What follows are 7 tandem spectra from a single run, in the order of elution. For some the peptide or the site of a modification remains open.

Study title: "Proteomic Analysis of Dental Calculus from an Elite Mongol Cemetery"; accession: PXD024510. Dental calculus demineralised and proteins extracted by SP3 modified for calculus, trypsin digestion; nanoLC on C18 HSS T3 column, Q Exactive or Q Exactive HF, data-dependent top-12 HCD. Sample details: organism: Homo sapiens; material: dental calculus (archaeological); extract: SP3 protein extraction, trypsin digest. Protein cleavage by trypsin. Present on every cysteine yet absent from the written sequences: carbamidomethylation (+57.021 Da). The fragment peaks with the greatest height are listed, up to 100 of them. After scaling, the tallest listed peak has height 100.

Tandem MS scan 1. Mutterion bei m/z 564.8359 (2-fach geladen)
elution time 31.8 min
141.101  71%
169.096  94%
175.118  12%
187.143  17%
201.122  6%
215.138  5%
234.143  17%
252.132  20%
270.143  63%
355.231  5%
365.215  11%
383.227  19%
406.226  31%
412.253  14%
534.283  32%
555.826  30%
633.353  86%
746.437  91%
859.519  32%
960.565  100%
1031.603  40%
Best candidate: PATLLVQTASK
Match confidence: 0.99
Alternatives: none in contention
Annotation: 234.143 is y2, 406.226 is y4, 534.283 is y5, 633.353 is y6, 746.437 is y7, 859.519 is y8, 960.565 is y9, 1031.603 is y10, 169.096 is b2, 270.143 is b3, 383.227 is b4, 252.132 is b3-H2O, 365.215 is b4-H2O, 141.101 is a2, 355.231 is a4, 555.826 is p-H2O^2, 187.143 is internal TL-CO, 215.138 is internal TL

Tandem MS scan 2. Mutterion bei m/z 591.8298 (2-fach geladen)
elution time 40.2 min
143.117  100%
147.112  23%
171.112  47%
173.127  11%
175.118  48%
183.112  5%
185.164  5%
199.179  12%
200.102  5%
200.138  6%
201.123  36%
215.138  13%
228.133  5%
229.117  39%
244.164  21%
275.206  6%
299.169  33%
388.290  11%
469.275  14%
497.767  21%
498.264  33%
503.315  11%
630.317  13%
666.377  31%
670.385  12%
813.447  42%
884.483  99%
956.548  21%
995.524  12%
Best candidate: GLQAFYN[Deamidated]LKK
Match confidence: 0.99
Alternatives: none in contention
Annotation: 147.112 is y1, 275.206 is y2, 388.290 is y3, 503.315 is y4, 666.377 is y5, 813.447 is y6, 884.483 is y7, 171.112 is b2, 299.169 is b3, 498.264 is y8-NH3^2, 143.117 is a2, 200.102 is internal QA, 201.123 is internal N[Deamidated]L-CO, 229.117 is internal N[Deamidated]L

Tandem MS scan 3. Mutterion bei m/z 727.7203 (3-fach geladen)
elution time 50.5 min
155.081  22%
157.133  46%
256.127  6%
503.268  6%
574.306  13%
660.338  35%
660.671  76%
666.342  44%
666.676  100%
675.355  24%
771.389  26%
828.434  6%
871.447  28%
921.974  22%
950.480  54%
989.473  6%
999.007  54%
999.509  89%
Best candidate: AIPGVSIIRPADANETAAAWR selected as M+2
Match confidence: 0.90
Alternatives: none in contention
Annotation: 503.268 is y4, 574.306 is y5, 675.355 is y6, 989.473 is y9, 771.389 is y14^2, 871.447 is y16^2, 157.133 is a2

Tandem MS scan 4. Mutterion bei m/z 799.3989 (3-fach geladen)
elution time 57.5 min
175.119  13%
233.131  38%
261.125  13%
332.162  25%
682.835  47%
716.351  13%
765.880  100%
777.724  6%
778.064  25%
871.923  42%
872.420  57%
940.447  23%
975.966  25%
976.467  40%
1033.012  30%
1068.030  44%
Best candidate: M[Oxidation]IALAHPDYRPLLEEYYER selected as M+1
Match confidence: 0.90
Alternatives: none in contention
Annotation: 175.119 is y1, 765.880 is y11^2, 871.923 is y13^2, 940.447 is y14^2, 975.966 is y15^2, 1068.030 is y17^2, 261.125 is b2, 332.162 is b3, 233.131 is a2, 777.724 is p-CH4SO^3, 778.064 is p-CH4SO^3 isotope, 872.420 is y13^2 isotope, 976.467 is y15^2 isotope

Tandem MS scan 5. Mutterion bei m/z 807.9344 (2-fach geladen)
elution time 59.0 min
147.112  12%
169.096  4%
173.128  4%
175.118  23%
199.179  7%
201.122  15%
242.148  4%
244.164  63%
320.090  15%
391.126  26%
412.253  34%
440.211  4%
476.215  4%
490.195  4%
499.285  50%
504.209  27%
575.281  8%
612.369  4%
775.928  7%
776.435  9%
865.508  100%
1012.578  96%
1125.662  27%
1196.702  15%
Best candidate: VN[Deamidated]GM[Oxidation]ALFGPVISPAPK
Match confidence: 0.90
Alternatives: none in contention
Annotation: 147.112 is y1, 244.164 is y2, 412.253 is y4, 499.285 is y5, 612.369 is y6, 865.508 is y9, 1012.578 is y10, 1125.662 is y11, 1196.702 is y12, 490.195 is b5, 775.928 is p-CH4SO^2, 169.096 is internal PA, 173.128 is internal IS-CO, 201.122 is internal IS, 320.090 is internal N[Deamidated]GM[Oxidation], 391.126 is internal N[Deamidated]GM[Oxidation]A, 776.435 is p-CH4SO^2 isotope

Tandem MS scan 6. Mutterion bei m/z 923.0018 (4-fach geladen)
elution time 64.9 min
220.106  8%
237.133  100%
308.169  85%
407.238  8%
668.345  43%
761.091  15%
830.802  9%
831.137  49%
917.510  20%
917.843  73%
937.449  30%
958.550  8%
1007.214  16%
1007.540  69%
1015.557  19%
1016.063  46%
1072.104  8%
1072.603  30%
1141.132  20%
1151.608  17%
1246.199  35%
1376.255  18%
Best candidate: VHAVNFPGDPYPIHIDATFVPLRPGLIIN[Deamidated]NPHR selected as M+1
Match confidence: 0.50
Alternatives: VHAVNFPGDPYPIHIDATFVPLRPGLIINN[Deamidated]PHR selected as M+1 [0.30]; VHAVNFPGDPYPIHIDATFVPLRPGLIINNPHR selected as M+2 [0.10]
The 1 Da shift has two readings: isotope or deamidation.
Annotation, assuming the first: 958.550 is y17^2, 1016.063 is y18^2, 1072.603 is y19^2, 1141.132 is y20^2, 761.091 is y20^3, 1246.199 is y22^2, 831.137 is y22^3, 1376.255 is y24^2, 917.843 is y24^3, 1007.540 is y27^3, 237.133 is b2, 308.169 is b3, 407.238 is b4, 668.345 is b6, 937.449 is b9

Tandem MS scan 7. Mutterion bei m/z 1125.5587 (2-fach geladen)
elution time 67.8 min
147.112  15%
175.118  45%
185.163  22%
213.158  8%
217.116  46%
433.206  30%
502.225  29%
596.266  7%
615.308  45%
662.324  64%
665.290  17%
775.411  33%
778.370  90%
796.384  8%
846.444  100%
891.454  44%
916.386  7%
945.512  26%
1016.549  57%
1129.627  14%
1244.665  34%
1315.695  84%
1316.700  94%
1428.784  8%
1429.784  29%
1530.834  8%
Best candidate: SGETEDTTIADLAVALGCGQIK selected as M+1
Match confidence: 0.90
Alternatives: none in contention
Annotation: 147.112 is y1, 662.324 is y6, 775.411 is y7, 846.444 is y8, 945.512 is y9, 1016.549 is y10, 1129.627 is y11, 1244.665 is y12, 1315.695 is y13, 1428.784 is y14, 916.386 is b9-H2O, 1316.700 is y13 isotope, 1429.784 is y14 isotope